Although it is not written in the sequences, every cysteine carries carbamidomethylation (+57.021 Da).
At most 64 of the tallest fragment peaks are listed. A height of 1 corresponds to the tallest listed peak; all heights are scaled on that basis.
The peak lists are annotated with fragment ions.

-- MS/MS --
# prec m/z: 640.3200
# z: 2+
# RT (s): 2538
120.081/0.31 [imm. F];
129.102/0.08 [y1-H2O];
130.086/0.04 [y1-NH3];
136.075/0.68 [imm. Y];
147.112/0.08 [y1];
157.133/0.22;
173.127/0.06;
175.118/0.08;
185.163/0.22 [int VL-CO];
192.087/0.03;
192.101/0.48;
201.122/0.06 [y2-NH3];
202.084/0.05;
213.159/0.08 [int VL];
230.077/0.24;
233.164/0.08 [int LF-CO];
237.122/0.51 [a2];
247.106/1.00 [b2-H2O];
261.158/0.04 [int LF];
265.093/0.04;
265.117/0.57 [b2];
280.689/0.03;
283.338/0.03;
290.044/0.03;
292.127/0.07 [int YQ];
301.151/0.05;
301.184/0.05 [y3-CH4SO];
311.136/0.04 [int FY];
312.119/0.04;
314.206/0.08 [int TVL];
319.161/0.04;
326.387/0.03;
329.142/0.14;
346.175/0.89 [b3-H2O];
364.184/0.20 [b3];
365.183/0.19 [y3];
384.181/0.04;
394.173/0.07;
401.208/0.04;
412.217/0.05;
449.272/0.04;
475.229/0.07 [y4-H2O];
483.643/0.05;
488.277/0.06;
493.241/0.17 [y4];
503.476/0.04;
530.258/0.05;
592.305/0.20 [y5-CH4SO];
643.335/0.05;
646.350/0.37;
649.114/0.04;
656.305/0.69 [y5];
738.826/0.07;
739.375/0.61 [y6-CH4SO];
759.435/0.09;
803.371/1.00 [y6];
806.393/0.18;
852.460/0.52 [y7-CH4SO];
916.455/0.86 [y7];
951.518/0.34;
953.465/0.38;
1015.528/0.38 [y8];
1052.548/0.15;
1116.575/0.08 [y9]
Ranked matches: {"YTVLFYQM(ox)AK": "99%"}
Share of listed intensity explained: 73%; Bond coverage: 8 of 9

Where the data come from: Sample organism: Homo sapiens. Digestion: trypsin. Tandem mass spectra were obtained by HCD.